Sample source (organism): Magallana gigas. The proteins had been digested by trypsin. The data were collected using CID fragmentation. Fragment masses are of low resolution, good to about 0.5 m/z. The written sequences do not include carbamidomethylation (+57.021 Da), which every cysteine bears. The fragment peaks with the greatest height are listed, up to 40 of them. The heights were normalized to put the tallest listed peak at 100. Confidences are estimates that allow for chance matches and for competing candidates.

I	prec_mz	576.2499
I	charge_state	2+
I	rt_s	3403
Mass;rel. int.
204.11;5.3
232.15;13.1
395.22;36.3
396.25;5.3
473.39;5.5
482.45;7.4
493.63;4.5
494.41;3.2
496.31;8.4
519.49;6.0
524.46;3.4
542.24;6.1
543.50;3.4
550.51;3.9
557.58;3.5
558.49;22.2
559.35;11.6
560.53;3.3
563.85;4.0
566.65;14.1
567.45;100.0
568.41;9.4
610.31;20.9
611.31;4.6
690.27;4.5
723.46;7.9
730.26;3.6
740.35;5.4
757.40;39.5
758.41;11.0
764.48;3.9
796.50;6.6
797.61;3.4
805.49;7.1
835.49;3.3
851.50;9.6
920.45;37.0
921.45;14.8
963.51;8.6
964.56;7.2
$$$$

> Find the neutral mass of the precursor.
1150.485 Da, calculated as (m/z − 1.00728) × 2.

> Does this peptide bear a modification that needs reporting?
No, none to report.

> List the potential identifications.
CAYFNTYGR
P(correct): 0.99

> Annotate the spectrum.
204.11 a2; 232.15 b2 or y2; 395.22 y3 or b3; 496.31 y4; 542.24 b4; 567.45 p-H2O++; 610.31 y5; 611.31 y5 iso1; 757.40 y6; 758.41 y6 iso1; 920.45 y7; 921.45 y7 iso1

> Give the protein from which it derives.
Uncharacterized protein (A0A8W8KEI9), residues 89 to 97; number of other genes with the same peptide: 1.

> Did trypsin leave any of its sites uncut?
It has none.

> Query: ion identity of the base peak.
Ion: p-H2O++. m/z: 567.45. Corresponds to the whole peptide after loss of water.